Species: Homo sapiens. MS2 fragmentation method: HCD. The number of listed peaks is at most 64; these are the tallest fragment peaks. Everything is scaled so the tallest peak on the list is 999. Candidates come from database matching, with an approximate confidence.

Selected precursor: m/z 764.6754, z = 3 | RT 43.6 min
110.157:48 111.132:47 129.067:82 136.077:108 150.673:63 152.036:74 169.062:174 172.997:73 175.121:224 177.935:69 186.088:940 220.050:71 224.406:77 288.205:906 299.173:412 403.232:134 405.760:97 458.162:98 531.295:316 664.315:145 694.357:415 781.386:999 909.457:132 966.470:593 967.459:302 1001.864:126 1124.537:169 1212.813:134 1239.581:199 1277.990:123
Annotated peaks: y1 +R (175.121); y2 +L (288.205); y3 +D (403.232); y4 +Q (531.295); y5 +Y (694.357); y6 +S (781.386); y7 +Q (909.457); y8 +G (966.470); y10 +GT (1124.537); y11 +D (1239.581); b2 +GQ (186.088); b3 +L (299.173); b2-NH3 (169.062); immonium Y (136.077)
Top candidate: GQLMNGSFSMDGTGQSYQDLR
P(correct): 99%
Chemical formula: C94H146N28O35S2
Theoretical neutral mass: 2290.9947 Da
Mass error: +4.2 ppm
Intensity explained: 78%
Source protein: LIM/homeobox protein Lhx4 (LHX4, Q969G2)
Residues whose order the peaks leave open: G1-Q2, M4-M10, G12-T13